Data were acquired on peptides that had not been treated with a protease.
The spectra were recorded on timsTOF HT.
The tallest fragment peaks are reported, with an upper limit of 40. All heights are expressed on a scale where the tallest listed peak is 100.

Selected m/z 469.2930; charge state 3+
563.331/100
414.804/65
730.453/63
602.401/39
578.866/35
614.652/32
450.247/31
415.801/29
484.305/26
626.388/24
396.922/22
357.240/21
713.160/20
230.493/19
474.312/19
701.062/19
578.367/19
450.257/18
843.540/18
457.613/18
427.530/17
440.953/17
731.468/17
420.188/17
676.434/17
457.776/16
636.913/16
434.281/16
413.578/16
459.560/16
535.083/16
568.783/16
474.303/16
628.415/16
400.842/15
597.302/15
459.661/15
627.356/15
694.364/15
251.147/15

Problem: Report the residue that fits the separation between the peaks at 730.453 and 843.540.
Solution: Observed difference: 113.087. Matching residue: leucine or isoleucine (L/I). Residue mass: 113.084.

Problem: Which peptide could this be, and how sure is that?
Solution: HLAQLLQKRVIS
Confidence in the match: 99%
Runners-up: nothing close

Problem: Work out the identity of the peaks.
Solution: 563.331 = b5+ | 730.453 = y6+ | 602.401 = y5+ | 450.247 = b4+ | 626.388 = y11-NH3++ | 578.367 = y10++ | 843.540 = y7+ | 457.776 = b8-H2O++ | 474.303 = y4+ | 251.147 = b2+

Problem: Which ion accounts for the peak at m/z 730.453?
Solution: What appears at m/z 730.453 is y6+, namely the last 6 residues (QKRVIS), charge 1+.

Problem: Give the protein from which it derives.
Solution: GH3 domain-containing protein (Ghdc, Q99J23), residues 521 to 532.

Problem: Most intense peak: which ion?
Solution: The ion b5+ gives the peak at m/z 563.331; it corresponds to the first 5 residues (HLAQL), charge 1+.

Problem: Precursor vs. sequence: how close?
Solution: Theory gives m/z 469.2928; the error is then +0.5 ppm.